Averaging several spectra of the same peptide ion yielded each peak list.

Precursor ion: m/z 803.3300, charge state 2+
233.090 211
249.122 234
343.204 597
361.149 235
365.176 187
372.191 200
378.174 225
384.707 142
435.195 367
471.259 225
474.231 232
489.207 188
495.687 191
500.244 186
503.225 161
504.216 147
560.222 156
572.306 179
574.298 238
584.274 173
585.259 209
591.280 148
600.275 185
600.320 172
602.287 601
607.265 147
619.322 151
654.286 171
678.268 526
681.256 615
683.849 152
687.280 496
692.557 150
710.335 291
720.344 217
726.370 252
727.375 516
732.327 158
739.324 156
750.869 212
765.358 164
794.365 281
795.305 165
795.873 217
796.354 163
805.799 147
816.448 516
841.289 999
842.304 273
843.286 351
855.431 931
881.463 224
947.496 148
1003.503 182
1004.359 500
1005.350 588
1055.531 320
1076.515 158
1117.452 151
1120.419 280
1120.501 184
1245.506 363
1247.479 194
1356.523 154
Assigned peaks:
- 435.195: y3
- 681.256: y5
- 841.289: y6
- 1004.359: y7
- 1117.452: y8
- 1245.506: y9
- 687.280: y10(2+)
- 233.090: b2
- 361.149: b3
- 489.207: b4
- 602.287: b5
- 765.358: b6
- 1356.523: y10-17
- 678.268: y10-18(2+)
- 584.274: b5-18
- 585.259: b5-17
- 574.298: a5
- 842.304: y6 M+1
- 1005.350: y7 M+1
ID: TMQQLYC[Carbamidomethyl]DMC[Carbamidomethyl]QK (0.99)
Monoisotopic mass: 1604.6455 Da
Matched intensity: 40%
Bond coverage: 7 of 11
Stretches of unproven order: T1-M2, D8-M9, C10-K12

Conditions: Derived from Zea mays. The experiment used CID for fragmentation.